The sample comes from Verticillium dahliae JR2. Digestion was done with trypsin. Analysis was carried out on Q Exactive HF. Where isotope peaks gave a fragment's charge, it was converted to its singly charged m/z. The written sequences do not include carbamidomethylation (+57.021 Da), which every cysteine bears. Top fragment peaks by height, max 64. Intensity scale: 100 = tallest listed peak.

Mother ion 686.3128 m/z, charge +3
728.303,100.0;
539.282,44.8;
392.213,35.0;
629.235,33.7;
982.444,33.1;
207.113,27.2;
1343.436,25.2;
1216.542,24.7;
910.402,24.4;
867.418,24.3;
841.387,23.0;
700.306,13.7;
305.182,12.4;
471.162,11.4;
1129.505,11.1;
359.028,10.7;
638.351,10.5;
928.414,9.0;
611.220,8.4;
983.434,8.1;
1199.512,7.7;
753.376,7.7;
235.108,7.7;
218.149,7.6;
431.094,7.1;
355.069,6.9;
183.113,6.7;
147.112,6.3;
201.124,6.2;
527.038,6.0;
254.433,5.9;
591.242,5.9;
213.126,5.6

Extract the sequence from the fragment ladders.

The precursor's neutral mass is 2055.917 Da, given m/z 686.3128 and charge 3+.

y series, reading in from the C-terminus, initial value water plus a proton (19.018):
y1 147.112: +128.094 = K
y2 218.149: +71.037 = A
y3 305.182: +87.033 = S
y4 392.213: +87.031 = S
y5 539.282: +147.069 = F
y6 638.351: +99.069 = V
y7 753.376: +115.025 = D
y8 867.418: +114.042 = N
y9 982.444: +115.026 = D
y10 1129.505: +147.061 = F
y11 1216.542: +87.037 = S
Gap between the last y ion and the whole peptide (MH+): 840.38 = residues left unassigned

From the N-terminus, the b series, with one proton (1.007) as its origin:
b(n) 471.162: +470.155 = residues left unassigned
b(n) 629.235: +158.073 = perhaps A + S, or G + T (order unknown)
b(n) 728.303: +99.068 = V
b(n) 841.387: +113.084 = L/I
b(n) 928.414: +87.027 = S

That gives (470.155 Da)(158.073 Da)VLSFDNDVFSSAK; these steps do not settle the rest. Any L could be I.

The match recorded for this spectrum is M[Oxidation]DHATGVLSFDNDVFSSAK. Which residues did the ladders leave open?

M[Oxidation]DHA weighs 470.158, for the gap of 470.155.
TG weighs 158.069, for the gap of 158.073.
Whole peptide: calculated 2055.921 Da, measured 2055.917.

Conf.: 0.99
Peak assignments:
y1+	147.112
y2-NH3+	201.124
int(SF-CO)	207.113
y2+	218.149
int(SF)	235.108
y3+	305.182
y4+	392.213
b4+	471.162
y5+	539.282
b6-H2O+	611.220
b6+	629.235
y6+	638.351
a7+	700.306
b7+	728.303
y7+	753.376
b8+	841.387
y8+	867.418
b9-H2O+	910.402
b9+	928.414
y9+	982.444
y10+	1129.505
y11-NH3+	1199.512
y11+	1216.542